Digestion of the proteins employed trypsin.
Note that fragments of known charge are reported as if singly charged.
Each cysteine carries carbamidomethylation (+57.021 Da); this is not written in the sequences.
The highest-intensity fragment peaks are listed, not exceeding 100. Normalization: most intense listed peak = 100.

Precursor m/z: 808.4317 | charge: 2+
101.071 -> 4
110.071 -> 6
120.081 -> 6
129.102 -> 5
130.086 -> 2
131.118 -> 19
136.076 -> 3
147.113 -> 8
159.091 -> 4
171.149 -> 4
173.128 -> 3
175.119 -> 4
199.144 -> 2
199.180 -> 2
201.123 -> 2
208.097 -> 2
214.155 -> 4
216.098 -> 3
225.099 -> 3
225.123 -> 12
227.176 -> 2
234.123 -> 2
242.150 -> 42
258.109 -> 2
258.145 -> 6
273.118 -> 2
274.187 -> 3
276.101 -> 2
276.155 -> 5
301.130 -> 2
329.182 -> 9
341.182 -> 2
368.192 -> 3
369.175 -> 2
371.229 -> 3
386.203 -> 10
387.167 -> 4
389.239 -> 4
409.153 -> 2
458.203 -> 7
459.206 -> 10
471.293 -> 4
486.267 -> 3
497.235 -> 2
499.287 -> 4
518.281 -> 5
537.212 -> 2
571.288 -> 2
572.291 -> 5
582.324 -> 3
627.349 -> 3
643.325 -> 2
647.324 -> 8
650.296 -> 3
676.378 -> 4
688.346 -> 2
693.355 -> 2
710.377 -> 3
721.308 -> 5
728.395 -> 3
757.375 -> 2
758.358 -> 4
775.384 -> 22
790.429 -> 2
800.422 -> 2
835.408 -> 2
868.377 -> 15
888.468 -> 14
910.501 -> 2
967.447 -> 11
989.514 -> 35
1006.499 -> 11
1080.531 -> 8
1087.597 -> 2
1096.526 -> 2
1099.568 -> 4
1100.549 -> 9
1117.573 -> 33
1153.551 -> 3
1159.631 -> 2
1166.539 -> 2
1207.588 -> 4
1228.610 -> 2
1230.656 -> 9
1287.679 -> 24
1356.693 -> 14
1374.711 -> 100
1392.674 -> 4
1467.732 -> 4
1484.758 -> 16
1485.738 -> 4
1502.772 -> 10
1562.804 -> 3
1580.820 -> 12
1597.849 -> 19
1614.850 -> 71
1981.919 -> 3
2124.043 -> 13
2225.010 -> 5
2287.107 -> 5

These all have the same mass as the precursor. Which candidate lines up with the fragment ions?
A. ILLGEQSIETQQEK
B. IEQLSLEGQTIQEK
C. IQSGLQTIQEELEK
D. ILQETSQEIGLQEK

Final answer: C, IQSGLQTIQEELEK. Matched b and y ions per candidate: 4 for A, 4 for B, 19 for C and 6 for D.

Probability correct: 99%
Assigned peaks: y12+ = 1374.711 | b2+ = 242.150 | y8+ = 989.514 | y9+ = 1117.573 | y11+ = 1287.679 | y6+ = 775.384 | y13-H2O+ = 1484.758 | y12-H2O+ = 1356.693 | y7+ = 888.468 | b2-NH3+ = 225.123 | b4+ = 386.203 | y13+ = 1502.772 | y9-NH3+ = 1100.549 | b3+ = 329.182 | y10+ = 1230.656 | y1+ = 147.113 | y5+ = 647.324 | y2-H2O+ = 258.145 | y1-H2O+ = 129.102 | y4+ = 518.281 | y2+ = 276.155 | b5+ = 499.287 | imm Q = 101.071 | y3+ = 389.239 | y9-H2O+ = 1099.568 | a5+ = 471.293 | a2+ = 214.155 | y13-NH3+ = 1485.738 | y6-NH3+ = 758.358 | y3-H2O+ = 371.229 | b7-H2O+ = 710.377 | int(QS) = 216.098 | b7+ = 728.395 | b4-H2O+ = 368.192 | b6+ = 627.349 | b4-NH3+ = 369.175 | int(QSG) = 273.118 | int(QE) = 258.109 | y1-NH3+ = 130.086 | y6-H2O+ = 757.375